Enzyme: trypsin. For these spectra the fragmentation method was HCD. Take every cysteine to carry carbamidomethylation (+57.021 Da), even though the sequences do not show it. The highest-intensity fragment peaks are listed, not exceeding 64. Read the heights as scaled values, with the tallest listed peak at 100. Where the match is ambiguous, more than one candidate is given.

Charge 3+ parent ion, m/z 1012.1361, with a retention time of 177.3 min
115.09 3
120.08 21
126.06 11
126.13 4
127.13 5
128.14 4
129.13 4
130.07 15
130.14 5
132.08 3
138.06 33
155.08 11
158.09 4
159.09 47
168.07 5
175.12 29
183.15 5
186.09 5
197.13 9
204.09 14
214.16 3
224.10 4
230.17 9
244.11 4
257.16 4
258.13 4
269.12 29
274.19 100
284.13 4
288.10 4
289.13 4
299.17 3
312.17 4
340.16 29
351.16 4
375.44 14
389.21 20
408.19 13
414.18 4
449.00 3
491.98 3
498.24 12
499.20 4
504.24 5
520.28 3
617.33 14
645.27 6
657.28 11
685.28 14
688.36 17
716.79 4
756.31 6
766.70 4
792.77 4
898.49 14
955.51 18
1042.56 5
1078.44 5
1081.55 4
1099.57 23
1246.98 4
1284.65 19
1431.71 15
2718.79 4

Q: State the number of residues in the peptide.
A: 29 amino acid residues.

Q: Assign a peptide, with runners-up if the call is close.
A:
#1 QLGCGWAM(+15.99)SAPGNAWFGQGSGPIALDDVR [99%]

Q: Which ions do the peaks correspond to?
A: 274.19 is y2, 159.09 is W immonium, 175.12 is y1, 340.16 is internal-APGN, 269.12 is internal-PGN, 1099.57 is y11, 120.08 is F immonium, 389.21 is y3, 1284.65 is y13, 955.51 is y9, 688.36 is y6, 1431.71 is y14, 685.28 is b6-NH3, 617.33 is y5, 898.49 is y8, 155.08 is internal-PG, 756.31 is b7-NH3, 186.09 is internal-NA, 1042.56 is y10, 504.24 is y4, 1078.44 is b10, 1081.55 is y11-H2O, 158.09 is y1-NH3, 257.16 is y2-NH3, 258.13 is internal-WA, 499.20 is b5-NH3, 244.11 is y4-NH3++, 214.16 is a2, 299.17 is b3

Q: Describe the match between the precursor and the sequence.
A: That is an error of +0.1 ppm, since the calculated m/z is 1012.1360.